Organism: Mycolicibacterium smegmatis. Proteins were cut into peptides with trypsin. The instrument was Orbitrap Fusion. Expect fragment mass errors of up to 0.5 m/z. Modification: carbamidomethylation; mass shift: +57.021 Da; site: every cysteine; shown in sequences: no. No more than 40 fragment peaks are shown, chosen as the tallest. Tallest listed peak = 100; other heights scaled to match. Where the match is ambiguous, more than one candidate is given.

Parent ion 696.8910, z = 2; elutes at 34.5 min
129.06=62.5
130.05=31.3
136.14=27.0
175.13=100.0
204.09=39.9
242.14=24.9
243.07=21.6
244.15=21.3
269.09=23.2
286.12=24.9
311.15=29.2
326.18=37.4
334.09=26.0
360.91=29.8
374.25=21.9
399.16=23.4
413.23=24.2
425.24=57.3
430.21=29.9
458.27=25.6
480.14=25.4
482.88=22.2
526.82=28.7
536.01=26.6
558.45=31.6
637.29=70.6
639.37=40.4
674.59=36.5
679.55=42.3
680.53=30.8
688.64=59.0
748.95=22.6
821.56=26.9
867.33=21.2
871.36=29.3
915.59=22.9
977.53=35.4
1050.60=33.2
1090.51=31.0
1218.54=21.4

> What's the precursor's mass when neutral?
Computed: 1391.767 Da. Method: (m/z − 1.00728) × 2.

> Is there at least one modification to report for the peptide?
No modifications to list.

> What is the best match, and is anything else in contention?
  WRDYSAVVIKR [firm]

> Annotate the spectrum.
m/z 175.13: y(1)
m/z 326.18: b(2)-NH3
m/z 977.53: b(8)
m/z 1050.60: y(9)
m/z 1090.51: b(9)
m/z 430.21: a(3)
m/z 136.14: Y immonium
m/z 458.27: b(3)
m/z 286.12: y(2)-NH3
m/z 399.16: y(3)-NH3
m/z 1218.54: b(10)

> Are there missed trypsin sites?
The number of missed sites is 2: after R2 and K10.

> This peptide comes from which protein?
PgPepO oligopeptidase Metallo peptidase MEROPS family M13 (MSMEI_0227, I7FCS2), residues 409 to 419.

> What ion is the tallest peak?
Peak at m/z 175.13, assigned y(1): the last residue (R), charge 1+.

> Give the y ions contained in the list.
y1 and y9.